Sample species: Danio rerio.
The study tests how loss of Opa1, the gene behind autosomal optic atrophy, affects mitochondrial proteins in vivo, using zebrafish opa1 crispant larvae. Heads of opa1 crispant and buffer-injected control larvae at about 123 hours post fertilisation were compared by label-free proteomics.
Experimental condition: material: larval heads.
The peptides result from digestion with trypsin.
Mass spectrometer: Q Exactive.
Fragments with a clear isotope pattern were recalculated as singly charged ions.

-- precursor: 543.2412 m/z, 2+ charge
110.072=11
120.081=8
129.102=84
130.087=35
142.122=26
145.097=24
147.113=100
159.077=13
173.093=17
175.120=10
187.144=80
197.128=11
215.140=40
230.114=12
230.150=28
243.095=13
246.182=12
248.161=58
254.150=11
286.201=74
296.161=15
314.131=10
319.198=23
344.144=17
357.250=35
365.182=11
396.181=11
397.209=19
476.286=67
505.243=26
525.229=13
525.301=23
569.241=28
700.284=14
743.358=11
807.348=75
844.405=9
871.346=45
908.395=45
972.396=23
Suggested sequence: ITGNMGM(ox)AM(ox)K
Confidence: 98%
Modified residues: oxidation on M7 and oxidation on M9; Elemental formula: C42H76N12O15S3; Precursor error: -3.4 ppm; Explained intensity: 55%; Stretches of unproven order: G3-N4, G6-M7, A8-M9
Identified fragments: 147.113 y1; 365.182 y3; 569.241 y5; 700.284 y6; 871.346 y8; 972.396 y9; 215.140 b2; 129.102 y1-H2O; 130.087 y1-NH3; 230.150 y2-CH4SO; 505.243 y5-CH4SO; 807.348 y8-CH4SO; 908.395 y9-CH4SO; 197.128 b2-H2O; 254.150 b3-H2O; 187.144 a2